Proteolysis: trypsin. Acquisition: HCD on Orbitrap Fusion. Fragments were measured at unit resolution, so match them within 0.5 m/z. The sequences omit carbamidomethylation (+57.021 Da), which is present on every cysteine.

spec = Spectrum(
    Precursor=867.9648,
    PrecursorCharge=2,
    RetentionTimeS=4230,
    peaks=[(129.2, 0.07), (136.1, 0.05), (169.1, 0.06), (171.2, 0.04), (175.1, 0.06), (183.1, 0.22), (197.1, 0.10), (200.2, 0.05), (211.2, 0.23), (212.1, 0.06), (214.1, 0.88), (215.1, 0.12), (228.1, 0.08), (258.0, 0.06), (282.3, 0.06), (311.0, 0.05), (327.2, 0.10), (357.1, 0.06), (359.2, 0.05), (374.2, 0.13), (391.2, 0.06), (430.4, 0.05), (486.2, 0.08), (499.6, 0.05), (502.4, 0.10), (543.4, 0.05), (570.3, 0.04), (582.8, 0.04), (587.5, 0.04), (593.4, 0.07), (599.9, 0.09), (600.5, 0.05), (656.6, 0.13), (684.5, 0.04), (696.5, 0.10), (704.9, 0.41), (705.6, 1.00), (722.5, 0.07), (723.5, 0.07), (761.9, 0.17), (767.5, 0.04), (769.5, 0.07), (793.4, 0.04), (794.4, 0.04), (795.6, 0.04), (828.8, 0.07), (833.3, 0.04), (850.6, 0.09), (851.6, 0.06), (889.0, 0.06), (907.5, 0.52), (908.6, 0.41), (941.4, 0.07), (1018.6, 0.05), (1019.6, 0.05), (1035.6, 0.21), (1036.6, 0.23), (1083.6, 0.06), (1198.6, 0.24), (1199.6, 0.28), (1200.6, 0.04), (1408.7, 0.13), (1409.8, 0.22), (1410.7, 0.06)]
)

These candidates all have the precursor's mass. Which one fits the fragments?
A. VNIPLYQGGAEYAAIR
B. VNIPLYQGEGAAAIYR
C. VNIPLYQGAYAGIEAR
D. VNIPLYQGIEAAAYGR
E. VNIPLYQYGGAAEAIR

The answer is A. The b and y ions that match come to 18 for A, 14 for B, 13 for C, 13 for D and 13 for E.

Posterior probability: 99%
Ion assignments:
ion	m/z
imm Y	136.1
y1	175.1
b2-NH3	197.1
b2	214.1
b3	327.2
y3	359.2
y4	430.4
y5	593.4
y11++	599.9
y12++	656.6
y13++	704.9
y6	722.5
y14++	761.9
y7	793.4
y8	850.6
y8 isotope	851.6
y9	907.5
y10-NH3	1018.6
y10	1035.6
y11	1198.6
y13	1408.7